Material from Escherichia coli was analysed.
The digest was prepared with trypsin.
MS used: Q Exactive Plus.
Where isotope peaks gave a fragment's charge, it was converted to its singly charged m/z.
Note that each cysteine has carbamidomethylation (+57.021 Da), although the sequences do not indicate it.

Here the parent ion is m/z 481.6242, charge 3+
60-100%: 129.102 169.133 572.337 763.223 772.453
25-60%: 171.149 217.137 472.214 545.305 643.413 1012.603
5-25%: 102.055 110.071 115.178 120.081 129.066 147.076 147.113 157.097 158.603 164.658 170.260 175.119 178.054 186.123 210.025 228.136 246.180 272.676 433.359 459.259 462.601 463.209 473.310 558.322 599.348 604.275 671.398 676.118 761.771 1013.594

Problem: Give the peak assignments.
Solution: 572.337 is b6, 772.453 is y7, 129.102 is y1-H2O, 643.413 is y6, 599.348 is b12^2+, 102.055 is immonium E, 147.113 is y1, 671.398 is b7, 473.310 is y4, 459.259 is b5, 147.076 is a2, 246.180 is y2

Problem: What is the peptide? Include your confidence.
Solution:
1. SSGKVIVEGINLVK [confident, 99%]